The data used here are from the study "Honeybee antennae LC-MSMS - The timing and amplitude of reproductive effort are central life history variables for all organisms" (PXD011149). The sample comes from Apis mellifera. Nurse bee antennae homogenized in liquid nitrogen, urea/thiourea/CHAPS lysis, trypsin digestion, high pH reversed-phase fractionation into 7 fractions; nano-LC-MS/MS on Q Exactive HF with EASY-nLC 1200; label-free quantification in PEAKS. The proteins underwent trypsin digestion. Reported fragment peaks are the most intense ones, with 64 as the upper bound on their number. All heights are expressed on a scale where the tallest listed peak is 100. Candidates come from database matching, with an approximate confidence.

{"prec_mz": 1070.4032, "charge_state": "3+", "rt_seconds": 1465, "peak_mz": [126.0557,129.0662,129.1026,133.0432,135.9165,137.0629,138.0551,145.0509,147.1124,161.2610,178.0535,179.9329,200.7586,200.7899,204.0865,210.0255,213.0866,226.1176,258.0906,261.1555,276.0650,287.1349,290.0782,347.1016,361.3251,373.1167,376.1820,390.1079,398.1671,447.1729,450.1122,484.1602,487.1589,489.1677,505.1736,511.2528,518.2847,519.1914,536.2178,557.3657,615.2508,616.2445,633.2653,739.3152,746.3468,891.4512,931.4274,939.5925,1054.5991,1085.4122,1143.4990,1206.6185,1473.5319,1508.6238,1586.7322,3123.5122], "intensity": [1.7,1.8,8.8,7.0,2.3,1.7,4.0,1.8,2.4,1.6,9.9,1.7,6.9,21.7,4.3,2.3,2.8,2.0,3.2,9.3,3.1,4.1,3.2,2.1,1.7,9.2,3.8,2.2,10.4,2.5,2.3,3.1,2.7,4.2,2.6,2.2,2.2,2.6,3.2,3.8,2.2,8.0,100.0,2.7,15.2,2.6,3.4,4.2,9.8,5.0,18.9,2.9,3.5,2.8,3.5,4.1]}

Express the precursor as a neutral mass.
The calculation (m/z − 1.00728) × 3 returns 3208.188 Da.

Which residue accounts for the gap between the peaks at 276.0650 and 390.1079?
gap=114.0429; residue=asparagine (N); residue mass=114.0429

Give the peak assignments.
{"y1": 147.1124, "y2": 261.1555, "y3": 376.1820, "y4": 536.2178, "y5": 633.2653, "y6": 746.3468, "y8": 931.4274, "y10": 1143.4990, "b2": 276.0650, "b3": 390.1079, "b6": 739.3152, "b9": 1085.4122, "b13": 1473.5319, "y1-H2O": 129.1026, "y4-NH3": 519.1914, "y5-H2O": 615.2508, "y5-NH3": 616.2445, "a1": 133.0432, "PD internal": 213.0866, "C[Carbamidomethyl]P internal": 258.0906, "C[Carbamidomethyl]E internal": 290.0782, "C[Carbamidomethyl]AD internal": 347.1016, "C[Carbamidomethyl]PD internal": 373.1167, "PDGQ internal": 398.1671, "C[Carbamidomethyl]EC[Carbamidomethyl] internal": 450.1122, "HC[Carbamidomethyl]AD internal": 484.1602, "PC[Carbamidomethyl]DN internal": 487.1589, "PDGQL internal": 511.2528}

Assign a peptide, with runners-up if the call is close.
  C[Carbamidomethyl]DNVIHC[Carbamidomethyl]ADGSDESGC[Carbamidomethyl]EC[Carbamidomethyl]PDGQLPC[Carbamidomethyl]DNK, confident, 99%

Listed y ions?
y1, y2, y3, y4, y5, y6, y8 and y10.